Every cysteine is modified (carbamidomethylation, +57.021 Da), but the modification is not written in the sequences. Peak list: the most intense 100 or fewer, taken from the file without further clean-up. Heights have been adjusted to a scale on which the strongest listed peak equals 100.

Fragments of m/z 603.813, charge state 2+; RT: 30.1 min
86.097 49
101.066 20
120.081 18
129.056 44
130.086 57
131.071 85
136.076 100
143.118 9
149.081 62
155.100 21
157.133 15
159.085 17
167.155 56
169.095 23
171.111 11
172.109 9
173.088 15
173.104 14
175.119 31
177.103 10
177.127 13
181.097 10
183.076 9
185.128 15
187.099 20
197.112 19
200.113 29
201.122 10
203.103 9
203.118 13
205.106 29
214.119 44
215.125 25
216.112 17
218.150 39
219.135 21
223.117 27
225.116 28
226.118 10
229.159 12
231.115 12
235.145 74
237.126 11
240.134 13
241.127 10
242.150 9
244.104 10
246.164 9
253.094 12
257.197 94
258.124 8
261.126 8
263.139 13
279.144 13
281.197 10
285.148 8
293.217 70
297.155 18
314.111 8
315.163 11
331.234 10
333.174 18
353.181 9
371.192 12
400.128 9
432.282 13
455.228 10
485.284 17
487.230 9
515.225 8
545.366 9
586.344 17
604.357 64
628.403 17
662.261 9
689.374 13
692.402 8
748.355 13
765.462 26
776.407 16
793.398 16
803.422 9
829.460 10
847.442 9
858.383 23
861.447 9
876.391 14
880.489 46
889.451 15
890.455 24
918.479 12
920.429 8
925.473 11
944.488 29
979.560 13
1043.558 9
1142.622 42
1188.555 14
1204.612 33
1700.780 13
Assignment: YVDHM(+15.99)ITLAK
Confidence in the match: 0.99
Next best: none close
Modifications: oxidation on M5 | Elemental formula: C54H87N13O16S | Intensity explained: 29% | Cleavages seen: 8 of 9 | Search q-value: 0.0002 | Precursor neutral mass: 1205.611 Da | Order taken from the database: A9-K10
Peaks accounted for: y2 at 218.150, y3 at 331.234, y4 at 432.282, y5 at 545.366, y6 at 692.402, y7 at 829.460, y8 at 944.488, y9 at 1043.558, b2 at 263.139, b4 at 515.225, b5 at 662.261, b7 at 876.391, y1-NH3 at 130.086, y2-NH3 at 201.122, y6-CH4SO at 628.403, y7-CH4SO at 765.462, y8-CH4SO at 880.489, y9-CH4SO at 979.560, b7-H2O at 858.383, b8-CH4SO at 925.473, a2 at 235.145, a4 at 487.230, int. DHM(+15.99) at 400.128, imm. L/I at 86.097, imm. Y at 136.076

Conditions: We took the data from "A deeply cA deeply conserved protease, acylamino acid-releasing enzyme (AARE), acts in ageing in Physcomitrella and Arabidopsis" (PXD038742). The protein sample was treated with trypsin for digestion. Spectrometer: Q Exactive.